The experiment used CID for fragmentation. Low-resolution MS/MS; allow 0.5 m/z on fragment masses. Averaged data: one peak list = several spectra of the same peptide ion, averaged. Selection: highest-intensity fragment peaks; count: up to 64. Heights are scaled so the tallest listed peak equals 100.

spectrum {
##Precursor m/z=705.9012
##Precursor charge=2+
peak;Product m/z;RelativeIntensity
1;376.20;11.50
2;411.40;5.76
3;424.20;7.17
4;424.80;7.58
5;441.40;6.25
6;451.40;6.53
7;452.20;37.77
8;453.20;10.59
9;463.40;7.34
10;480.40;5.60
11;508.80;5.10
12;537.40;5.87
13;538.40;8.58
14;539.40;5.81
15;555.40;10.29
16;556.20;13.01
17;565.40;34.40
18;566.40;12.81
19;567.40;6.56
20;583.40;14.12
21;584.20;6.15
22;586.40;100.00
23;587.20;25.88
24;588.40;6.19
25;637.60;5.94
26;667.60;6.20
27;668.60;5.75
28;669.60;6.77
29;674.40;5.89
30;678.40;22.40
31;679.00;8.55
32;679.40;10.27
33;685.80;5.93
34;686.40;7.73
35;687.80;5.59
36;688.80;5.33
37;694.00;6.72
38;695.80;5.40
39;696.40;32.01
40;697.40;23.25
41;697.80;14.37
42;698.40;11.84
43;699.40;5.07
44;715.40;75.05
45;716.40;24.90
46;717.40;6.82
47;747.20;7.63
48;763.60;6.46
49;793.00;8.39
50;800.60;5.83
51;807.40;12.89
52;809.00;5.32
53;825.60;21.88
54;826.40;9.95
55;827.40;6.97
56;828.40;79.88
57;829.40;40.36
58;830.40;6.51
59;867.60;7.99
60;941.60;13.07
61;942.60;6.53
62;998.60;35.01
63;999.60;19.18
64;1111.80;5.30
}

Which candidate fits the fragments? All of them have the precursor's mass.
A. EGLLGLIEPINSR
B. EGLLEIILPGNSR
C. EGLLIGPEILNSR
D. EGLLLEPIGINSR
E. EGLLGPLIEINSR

Candidate A.

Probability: 0.99
Peak annotations:
376.20  y3
586.40  y5
715.40  y6
828.40  y7
941.60  y8
998.60  y9
1111.80  y10
583.40  b6
696.40  b7
825.60  b8
452.20  b5-H2O
565.40  b6-H2O
678.40  b7-H2O
807.40  b8-H2O
555.40  a6
453.20  b5-H2O isotope
566.40  b6-H2O isotope
716.40  y6 isotope
826.40  b8 isotope
829.40  y7 isotope
942.60  y8 isotope
999.60  y9 isotope